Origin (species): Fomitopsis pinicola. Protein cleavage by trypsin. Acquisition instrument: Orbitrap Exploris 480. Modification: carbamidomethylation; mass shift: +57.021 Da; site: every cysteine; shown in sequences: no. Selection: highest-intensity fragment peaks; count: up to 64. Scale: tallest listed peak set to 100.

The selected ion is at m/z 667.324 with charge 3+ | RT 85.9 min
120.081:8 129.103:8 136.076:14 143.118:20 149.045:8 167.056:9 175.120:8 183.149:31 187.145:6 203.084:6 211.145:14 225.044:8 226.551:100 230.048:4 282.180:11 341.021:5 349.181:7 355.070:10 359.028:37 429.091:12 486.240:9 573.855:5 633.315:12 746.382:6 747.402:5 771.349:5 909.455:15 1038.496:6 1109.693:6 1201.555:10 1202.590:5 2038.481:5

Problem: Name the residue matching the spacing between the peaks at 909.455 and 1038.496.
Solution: The step is 129.041; glutamate (E) has residue mass 129.043 and matches it.

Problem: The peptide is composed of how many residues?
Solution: The peptide has 17 residues.

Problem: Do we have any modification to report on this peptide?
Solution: No.

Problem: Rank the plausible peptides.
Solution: GIPLAMESYEYLFHSSR - confident, 99%

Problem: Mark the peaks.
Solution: 143.118 [a_2]; 909.455 [y_7]; 136.076 [Imm-Y]; 633.315 [y_5]; 282.180 [int PLA]; 1201.555 [y_9]; 486.240 [y_4]; 120.081 [Imm-F]; 175.120 [y_1]; 349.181 [y_3]; 1038.496 [y_8]; 746.382 [y_6]